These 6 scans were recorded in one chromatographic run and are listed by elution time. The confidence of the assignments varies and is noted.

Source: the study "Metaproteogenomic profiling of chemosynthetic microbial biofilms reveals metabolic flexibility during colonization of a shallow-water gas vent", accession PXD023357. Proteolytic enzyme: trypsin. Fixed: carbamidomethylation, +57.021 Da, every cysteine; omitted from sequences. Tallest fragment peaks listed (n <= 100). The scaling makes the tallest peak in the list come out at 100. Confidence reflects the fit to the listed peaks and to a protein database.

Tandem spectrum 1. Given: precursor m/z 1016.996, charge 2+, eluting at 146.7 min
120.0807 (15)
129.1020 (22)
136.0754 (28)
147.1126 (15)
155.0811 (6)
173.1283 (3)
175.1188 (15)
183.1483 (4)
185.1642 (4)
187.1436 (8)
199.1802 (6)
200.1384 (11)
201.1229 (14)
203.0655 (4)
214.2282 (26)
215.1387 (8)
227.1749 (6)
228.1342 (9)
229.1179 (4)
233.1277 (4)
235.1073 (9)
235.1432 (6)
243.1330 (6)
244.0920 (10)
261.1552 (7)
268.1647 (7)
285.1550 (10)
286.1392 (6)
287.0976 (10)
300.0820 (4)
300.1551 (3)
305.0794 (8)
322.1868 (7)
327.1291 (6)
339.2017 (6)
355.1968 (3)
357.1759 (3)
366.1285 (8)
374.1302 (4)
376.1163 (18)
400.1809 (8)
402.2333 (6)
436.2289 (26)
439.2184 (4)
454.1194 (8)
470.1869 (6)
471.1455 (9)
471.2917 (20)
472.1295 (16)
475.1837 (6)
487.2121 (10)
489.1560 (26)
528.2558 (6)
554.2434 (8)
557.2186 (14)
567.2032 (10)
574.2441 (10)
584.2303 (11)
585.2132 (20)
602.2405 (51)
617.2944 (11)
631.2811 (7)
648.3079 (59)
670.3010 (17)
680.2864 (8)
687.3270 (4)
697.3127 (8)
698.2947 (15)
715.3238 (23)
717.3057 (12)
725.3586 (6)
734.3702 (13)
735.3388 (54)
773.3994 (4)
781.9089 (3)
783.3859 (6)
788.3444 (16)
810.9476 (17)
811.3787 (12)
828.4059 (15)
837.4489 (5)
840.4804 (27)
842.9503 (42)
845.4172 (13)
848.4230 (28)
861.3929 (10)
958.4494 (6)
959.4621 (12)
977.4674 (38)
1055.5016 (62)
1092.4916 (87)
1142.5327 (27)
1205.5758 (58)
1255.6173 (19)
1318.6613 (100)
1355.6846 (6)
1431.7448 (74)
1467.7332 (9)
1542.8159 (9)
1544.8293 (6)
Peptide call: DSN[Deamidated]GNIILIDELSPDNFR
Confidence in the match: fairly confident, 90%
Could also be: DSNGN[Deamidated]IILIDELSPDNFR [doubtful, 10%]
The peaks do not settle the modification site.
Molecular formula: C87H137N23O33
Intensity explained: 57%
Order not fixed by the main ion series: D1-S2, N3-N5, P14-D15
Peak annotations under the best match: y1 at 175.12 | y2 at 322.19 | y3 at 436.23 | y5 at 648.31 | y6 at 735.34 | y7 at 848.42 | y8 at 977.47 | y9 at 1092.49 | y10 at 1205.58 | y11 at 1318.66 | y12 at 1431.74 | y13 at 1544.83 | b2 at 203.07 | b5 at 489.16 | b6 at 602.24 | b7 at 715.32 | b8 at 828.41 | y5-NH3 at 631.28 | b3-H2O at 300.08 | b5-H2O at 471.15 | b5-NH3 at 472.13 | b6-H2O at 584.23 | b6-NH3 at 585.21 | b7-H2O at 697.31 | b7-NH3 at 698.29 | b8-NH3 at 811.38 | a6 at 574.24 | a7 at 687.33 | internal LS-CO at 173.13 | internal II-CO at 199.18 | internal NI-CO at 200.14 | internal LS at 201.12 | internal EL-CO at 215.14 | internal II at 227.17 | internal NI at 228.13 | internal ID at 229.12 | internal EL at 243.13 | internal GNI at 285.16 | internal N[Deamidated]GN at 287.10 | internal PDN at 327.13 | internal SN[Deamidated]GN at 374.13 | internal N[Deamidated]GNI at 400.18 | imm(F) at 120.08

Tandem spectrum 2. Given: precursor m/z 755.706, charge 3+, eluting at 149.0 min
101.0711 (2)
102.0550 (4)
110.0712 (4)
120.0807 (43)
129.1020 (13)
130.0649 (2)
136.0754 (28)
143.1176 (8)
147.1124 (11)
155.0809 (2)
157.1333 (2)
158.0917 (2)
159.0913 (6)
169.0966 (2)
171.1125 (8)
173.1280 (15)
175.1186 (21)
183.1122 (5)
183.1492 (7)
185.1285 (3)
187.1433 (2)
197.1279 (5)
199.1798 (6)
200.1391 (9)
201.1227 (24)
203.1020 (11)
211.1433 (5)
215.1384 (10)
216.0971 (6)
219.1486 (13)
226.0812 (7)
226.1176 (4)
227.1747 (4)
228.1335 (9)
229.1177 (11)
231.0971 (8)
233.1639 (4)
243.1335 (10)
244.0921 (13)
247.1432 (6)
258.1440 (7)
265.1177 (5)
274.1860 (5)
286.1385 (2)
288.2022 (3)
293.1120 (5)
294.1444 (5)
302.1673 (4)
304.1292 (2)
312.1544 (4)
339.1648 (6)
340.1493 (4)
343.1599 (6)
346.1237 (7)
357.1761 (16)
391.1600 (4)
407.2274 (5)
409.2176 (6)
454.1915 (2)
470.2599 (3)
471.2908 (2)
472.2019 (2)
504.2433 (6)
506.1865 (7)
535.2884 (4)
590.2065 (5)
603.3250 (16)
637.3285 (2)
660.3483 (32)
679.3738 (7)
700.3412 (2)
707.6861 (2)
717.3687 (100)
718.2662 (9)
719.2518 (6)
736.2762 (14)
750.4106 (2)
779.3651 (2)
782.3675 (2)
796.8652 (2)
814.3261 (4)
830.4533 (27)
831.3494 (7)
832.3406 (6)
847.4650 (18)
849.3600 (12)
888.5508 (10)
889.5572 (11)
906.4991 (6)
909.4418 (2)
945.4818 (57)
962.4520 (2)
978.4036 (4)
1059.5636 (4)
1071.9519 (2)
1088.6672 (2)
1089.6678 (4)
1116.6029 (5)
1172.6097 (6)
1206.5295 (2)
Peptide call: TEDFDEIIENIDIGGPTMVR isolated at M+1
Confidence in the match: fairly confident, 90%
Molecular formula: C97H154N24O36S
Intensity explained: 60%
Order not fixed by the main ion series: T1-E2, F4-E9, N10-I11, P16-M18
Peak annotations: y1 at 175.12 | y2 at 274.19 | y5 at 603.33 | y5^2+ at 302.17 | y6 at 660.35 | y7 at 717.37 | y8 at 830.45 | y9 at 945.48 | y11 at 1172.61 | b2 at 231.10 | b3 at 346.12 | y1-NH3 at 158.09 | y7-NH3 at 700.34 | b5-H2O at 590.21 | b6-H2O at 719.25 | b7-H2O at 832.34 | a2 at 203.10 | internal IG-CO at 143.12 | internal GP at 155.08 | internal IG at 171.11 | internal II-CO at 199.18 | internal NI-CO at 200.14 | internal ID-CO at 201.12 | internal EI-CO at 215.14 | internal EN-CO at 216.10 | internal EN-H2O at 226.08 | internal II at 227.17 | internal NI at 228.13 | internal ID at 229.12 | internal EI at 243.13 | internal EN at 244.09 | internal DIG at 286.14 | internal IEN-H2O at 339.16 | internal NID at 343.16 | internal IEN at 357.18 | internal IIEN at 470.26 | internal ENID at 472.20 | imm(E) at 102.06 | imm(F) at 120.08

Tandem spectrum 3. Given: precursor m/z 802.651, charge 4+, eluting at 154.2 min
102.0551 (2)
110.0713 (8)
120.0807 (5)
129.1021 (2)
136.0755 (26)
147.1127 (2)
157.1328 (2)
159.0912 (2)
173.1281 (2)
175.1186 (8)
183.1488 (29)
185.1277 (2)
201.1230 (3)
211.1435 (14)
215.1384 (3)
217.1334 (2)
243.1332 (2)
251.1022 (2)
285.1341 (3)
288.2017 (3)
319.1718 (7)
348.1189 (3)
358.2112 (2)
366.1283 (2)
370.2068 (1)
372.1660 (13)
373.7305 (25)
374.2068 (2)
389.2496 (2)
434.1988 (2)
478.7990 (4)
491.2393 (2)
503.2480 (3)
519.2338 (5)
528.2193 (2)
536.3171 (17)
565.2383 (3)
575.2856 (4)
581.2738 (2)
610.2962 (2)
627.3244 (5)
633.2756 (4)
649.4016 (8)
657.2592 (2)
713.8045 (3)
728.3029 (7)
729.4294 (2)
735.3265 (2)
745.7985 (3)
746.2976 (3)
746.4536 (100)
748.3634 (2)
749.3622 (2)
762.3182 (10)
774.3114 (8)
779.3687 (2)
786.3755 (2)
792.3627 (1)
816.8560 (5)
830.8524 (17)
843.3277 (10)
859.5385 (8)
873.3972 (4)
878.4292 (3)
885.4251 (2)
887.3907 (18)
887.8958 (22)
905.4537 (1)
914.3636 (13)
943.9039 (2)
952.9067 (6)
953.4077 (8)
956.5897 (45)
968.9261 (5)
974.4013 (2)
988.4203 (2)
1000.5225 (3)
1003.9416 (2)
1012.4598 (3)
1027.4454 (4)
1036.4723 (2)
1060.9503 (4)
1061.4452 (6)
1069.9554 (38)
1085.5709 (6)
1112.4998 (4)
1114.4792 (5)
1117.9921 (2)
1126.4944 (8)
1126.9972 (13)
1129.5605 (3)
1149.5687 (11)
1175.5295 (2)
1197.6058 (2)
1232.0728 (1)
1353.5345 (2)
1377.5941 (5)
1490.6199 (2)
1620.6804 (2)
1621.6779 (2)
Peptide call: unidentified

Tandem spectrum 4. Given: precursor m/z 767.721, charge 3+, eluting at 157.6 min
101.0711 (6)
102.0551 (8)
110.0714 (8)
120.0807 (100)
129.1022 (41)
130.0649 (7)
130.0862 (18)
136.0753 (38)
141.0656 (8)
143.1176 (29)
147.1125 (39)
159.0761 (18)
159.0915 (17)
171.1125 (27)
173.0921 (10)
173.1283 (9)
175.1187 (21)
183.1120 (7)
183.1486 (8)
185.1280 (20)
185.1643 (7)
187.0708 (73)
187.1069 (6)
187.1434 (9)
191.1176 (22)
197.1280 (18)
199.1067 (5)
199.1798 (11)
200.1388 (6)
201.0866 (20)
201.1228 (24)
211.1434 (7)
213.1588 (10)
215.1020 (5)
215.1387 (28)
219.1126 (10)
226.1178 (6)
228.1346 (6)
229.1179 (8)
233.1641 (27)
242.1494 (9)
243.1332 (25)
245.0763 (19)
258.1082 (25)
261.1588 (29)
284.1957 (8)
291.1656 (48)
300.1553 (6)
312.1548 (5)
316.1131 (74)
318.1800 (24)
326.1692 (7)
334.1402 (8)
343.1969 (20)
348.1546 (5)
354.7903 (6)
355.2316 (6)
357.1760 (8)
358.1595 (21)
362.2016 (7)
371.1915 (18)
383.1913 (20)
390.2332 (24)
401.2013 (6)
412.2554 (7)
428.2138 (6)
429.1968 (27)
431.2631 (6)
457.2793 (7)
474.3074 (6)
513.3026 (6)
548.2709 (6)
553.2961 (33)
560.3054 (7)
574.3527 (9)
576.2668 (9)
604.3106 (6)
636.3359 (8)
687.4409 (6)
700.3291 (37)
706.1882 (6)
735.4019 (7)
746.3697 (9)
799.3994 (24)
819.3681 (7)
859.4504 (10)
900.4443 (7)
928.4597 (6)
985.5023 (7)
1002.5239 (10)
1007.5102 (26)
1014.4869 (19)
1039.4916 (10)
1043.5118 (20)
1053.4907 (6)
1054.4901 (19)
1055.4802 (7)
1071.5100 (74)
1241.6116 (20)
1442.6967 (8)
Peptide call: ADEIFLGIAEGIGNTVM[Oxidation]YVGSK isolated at M+1
Confidence in the match: tentative, 50%
Could also be: ADEIFLGIAEGLGNTVM[Oxidation]YVGSK isolated at M+1 [tentative, 50%]
The sequence fits with Ile and with Leu.
Peak annotations under the best match: y1 at 147.11 | y3 at 291.17 | y4 at 390.23 | y5 at 553.30 | y6 at 700.33 | y7 at 799.40 | y8 at 900.44 | y9 at 1014.49 | y10 at 1071.51 | y12 at 1241.61 | b2 at 187.07 | b3 at 316.11 | b4 at 429.20 | b5 at 576.27 | b7 at 746.37 | b8 at 859.45 | y1-H2O at 129.10 | y1-NH3 at 130.09 | y4-NH3^2+ at 187.11 | y6-CH4SO at 636.34 | y7-CH4SO at 735.40 | y10-CH4SO at 1007.51 | y10-H2O at 1053.49 | y10-NH3 at 1054.49 | a2 at 159.08 | a4 at 401.20 | a5 at 548.27 | internal LG-CO at 143.12 | internal LG at 171.11 | internal AE-CO at 173.09 | internal TV-CO at 173.13 | internal TV-H2O at 183.11 | internal IA at 185.13 | internal AE at 201.09 | internal TV at 201.12 | internal EI-CO at 215.14 | internal GIG at 228.13 | internal IF-CO at 233.16 | internal GIA at 242.15 | internal EI at 243.13 | internal DE at 245.08 | internal AEG at 258.11 | internal IF at 261.16 | internal LGI at 284.20 | internal EGI at 300.16 | internal FLG at 318.18 | internal TVM[Oxidation] at 348.15 | internal LGIA at 355.23 | internal EGIG at 357.18 | internal DEI at 358.16 | internal GIAE at 371.19 | internal IFLG at 431.26 | imm(E) at 102.06 | imm(F) at 120.08 | imm(Y) at 136.08

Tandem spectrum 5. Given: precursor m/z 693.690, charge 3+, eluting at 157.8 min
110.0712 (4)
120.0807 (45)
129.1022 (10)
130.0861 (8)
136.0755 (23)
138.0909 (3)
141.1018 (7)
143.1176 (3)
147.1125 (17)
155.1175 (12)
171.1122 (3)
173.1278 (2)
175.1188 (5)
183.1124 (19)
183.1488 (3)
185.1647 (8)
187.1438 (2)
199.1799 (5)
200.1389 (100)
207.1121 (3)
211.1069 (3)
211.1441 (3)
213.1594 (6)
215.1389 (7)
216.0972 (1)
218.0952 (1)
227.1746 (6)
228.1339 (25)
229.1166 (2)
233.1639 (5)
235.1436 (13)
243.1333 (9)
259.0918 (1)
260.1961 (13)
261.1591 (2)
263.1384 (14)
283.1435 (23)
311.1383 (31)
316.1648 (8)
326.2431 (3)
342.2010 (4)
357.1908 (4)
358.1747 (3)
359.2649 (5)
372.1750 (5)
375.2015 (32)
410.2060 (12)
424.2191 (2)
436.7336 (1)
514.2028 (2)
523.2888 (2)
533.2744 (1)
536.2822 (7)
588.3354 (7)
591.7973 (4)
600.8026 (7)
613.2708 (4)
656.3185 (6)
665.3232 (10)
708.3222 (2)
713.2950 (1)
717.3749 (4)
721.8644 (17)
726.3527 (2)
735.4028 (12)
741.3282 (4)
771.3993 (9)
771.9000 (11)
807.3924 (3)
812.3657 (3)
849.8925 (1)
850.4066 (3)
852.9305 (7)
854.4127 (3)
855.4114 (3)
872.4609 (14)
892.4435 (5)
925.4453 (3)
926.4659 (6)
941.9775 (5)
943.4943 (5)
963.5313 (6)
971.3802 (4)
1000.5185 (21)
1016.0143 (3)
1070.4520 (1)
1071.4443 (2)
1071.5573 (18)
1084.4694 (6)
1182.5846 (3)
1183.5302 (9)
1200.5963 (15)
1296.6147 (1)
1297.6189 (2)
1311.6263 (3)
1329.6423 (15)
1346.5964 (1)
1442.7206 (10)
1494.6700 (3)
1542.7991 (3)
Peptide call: unassigned

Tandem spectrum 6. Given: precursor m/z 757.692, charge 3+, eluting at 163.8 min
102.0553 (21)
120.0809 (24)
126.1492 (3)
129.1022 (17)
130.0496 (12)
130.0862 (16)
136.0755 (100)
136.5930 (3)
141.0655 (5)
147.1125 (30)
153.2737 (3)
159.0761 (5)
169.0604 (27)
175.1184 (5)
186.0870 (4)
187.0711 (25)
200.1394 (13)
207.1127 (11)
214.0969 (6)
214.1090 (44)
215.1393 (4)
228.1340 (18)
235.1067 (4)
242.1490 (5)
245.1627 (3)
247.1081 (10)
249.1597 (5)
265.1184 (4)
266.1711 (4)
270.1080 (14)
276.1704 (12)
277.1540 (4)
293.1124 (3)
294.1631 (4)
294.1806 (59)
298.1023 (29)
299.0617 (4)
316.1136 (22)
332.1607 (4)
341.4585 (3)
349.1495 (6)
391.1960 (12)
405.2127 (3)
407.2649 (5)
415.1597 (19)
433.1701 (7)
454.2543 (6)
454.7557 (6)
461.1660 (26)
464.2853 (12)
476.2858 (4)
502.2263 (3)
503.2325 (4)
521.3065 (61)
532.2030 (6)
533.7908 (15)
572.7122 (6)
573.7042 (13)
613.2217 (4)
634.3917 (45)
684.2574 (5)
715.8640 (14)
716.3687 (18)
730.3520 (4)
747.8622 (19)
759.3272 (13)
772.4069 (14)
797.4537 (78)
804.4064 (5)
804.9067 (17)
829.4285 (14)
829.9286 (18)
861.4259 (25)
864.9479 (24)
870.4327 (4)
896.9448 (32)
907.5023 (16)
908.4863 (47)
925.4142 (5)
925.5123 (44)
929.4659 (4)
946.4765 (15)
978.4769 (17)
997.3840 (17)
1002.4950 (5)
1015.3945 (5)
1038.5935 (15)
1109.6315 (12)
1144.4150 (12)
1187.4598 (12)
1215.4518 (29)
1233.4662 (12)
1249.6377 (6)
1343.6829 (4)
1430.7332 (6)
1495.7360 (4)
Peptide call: EGEYANLSEM[Oxidation]ALQYLGGIFK plus a sodium ion in place of a proton (+21.982 Da), site not determined
Confidence in the match: fairly confident, 90%
Peak annotations: y1 at 147.11 | y2 at 294.18 | y3 at 407.26 | y4 at 464.29 | y5 at 521.31 | y6 at 634.39 | y7 at 797.45 | y8 at 925.51 | y9 at 1038.59 | y10 at 1109.63 | y13^2+ at 747.86 | y14^2+ at 804.41 | y15^2+ at 861.43 | y16^2+ at 896.94 | y17^2+ at 978.48 | b2 at 187.07 | b3 at 316.11 | b9 at 1015.39 | b11 at 1233.47 | y1-H2O at 129.10 | y1-NH3 at 130.09 | y2-H2O at 276.17 | y2-NH3 at 277.15 | y8-NH3 at 908.49 | y13-CH4SO at 1430.73 | y13-CH4SO^2+ at 715.86 | y14-CH4SO^2+ at 772.41 | y15-CH4SO^2+ at 829.43 | y16-CH4SO^2+ at 864.95 | y17-CH4SO^2+ at 946.48 | b2-H2O at 169.06 | b3-H2O at 298.10 | b4-H2O at 461.17 | b5-H2O at 532.20 | b7-H2O at 759.33 | b9-H2O at 997.38 | b10-H2O at 1144.42 | b11-H2O at 1215.45 | a1 at 102.06 | a2 at 159.08 | internal AN at 186.09 | internal NL-CO at 200.14 | internal YA-CO at 207.11 | internal NL at 228.13 | internal YA at 235.11 | internal LQ at 242.15 | internal EY-CO at 265.12 | internal EY at 293.11 | internal M[Oxidation]AL at 332.16 | internal YAN at 349.15 | internal YLGG at 391.20 | internal LQY at 405.21 | imm(F) at 120.08 | imm(Y) at 136.08 | y13-CH4SO^2+ 13C at 716.37 | y15-CH4SO^2+ 13C at 829.93